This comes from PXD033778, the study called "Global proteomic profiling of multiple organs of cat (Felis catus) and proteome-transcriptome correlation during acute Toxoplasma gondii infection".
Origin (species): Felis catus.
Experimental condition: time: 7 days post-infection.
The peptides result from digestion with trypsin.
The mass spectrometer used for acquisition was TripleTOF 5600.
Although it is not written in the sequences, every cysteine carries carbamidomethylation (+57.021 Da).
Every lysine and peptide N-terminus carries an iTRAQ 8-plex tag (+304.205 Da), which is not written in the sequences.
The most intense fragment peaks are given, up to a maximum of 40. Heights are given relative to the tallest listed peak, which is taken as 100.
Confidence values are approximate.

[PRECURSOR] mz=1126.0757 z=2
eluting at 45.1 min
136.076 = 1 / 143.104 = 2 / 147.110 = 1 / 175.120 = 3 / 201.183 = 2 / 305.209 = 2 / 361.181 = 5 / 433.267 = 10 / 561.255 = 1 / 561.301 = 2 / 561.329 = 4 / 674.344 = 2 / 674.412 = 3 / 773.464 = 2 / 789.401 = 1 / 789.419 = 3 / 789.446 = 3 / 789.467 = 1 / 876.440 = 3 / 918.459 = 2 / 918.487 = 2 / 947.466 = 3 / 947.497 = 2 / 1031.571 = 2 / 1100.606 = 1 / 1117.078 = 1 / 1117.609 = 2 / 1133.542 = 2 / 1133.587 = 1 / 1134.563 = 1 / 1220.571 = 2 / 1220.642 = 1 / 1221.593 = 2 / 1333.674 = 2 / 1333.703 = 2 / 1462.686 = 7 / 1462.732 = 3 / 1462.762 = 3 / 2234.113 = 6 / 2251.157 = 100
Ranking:
  QQLDELSWATTLAEGER, probability 0.99
Monoisotopic mass: 2250.1435 Da; Precursor error: -3.0 ppm; Cleavages seen: 13 of 16; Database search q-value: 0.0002; Organism: Felis catus; Precursor neutral mass: 2250.137 Da; Order not shown by the fragments: A13-E14, G15-E16
Fragment assignments: 2251.157 -> prec, 433.267 -> b(1), 361.181 -> y(3), 561.329 -> b(2), 789.446 -> b(4), 1462.732 -> y(13), 674.412 -> b(3), 175.120 -> y(1), 876.440 -> y(8), 947.466 -> y(9), 1220.571 -> y(11), 1031.571 -> b(6), 1133.542 -> y(10), 918.487 -> b(5), 1333.674 -> y(12), 674.344 -> y(6), 1100.606 -> b(7)-H2O, 561.255 -> y(5), 1117.078 -> prec-H2O++